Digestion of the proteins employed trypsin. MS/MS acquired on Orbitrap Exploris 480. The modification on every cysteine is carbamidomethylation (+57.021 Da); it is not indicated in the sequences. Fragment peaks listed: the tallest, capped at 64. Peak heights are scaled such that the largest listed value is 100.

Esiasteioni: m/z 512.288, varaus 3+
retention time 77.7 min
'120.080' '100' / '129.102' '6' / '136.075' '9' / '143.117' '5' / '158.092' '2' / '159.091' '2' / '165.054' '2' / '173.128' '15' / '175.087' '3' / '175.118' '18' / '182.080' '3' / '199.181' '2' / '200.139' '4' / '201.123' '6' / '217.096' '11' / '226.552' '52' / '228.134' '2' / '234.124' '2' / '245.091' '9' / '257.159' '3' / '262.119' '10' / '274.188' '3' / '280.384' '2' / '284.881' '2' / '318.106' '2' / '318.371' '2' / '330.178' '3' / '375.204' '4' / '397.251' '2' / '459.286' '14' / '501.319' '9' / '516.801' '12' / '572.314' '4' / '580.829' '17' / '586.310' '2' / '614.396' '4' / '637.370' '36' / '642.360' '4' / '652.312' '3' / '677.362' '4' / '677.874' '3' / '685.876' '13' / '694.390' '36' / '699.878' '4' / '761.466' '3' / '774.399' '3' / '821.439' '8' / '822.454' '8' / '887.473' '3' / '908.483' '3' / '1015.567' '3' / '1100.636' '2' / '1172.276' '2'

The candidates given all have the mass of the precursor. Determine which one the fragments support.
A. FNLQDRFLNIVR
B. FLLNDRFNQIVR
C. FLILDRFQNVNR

Best fit: A
Counting the matched b and y ions gives 13 for A, 3 for B and 2 for C.

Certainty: 99%
Identified fragments: 120.080 [imm. F]; 158.092 [y1-NH3]; 175.118 [y1]; 200.139 [NL-CO internal]; 228.134 [NL internal]; 234.124 [a2]; 245.091 [b2-NH3]; 257.159 [y2-NH3]; 262.119 [b2]; 274.188 [y2]; 375.204 [b3]; 459.286 [y7^2+]; 501.319 [y4]; 516.801 [y8^2+]; 572.314 [y9-NH3^2+]; 580.829 [y9^2+]; 614.396 [y5]; 637.370 [y10^2+]; 685.876 [y11-NH3^2+]; 694.390 [y11^2+]; 761.466 [y6]; 774.399 [b6]; 1015.567 [y8-NH3]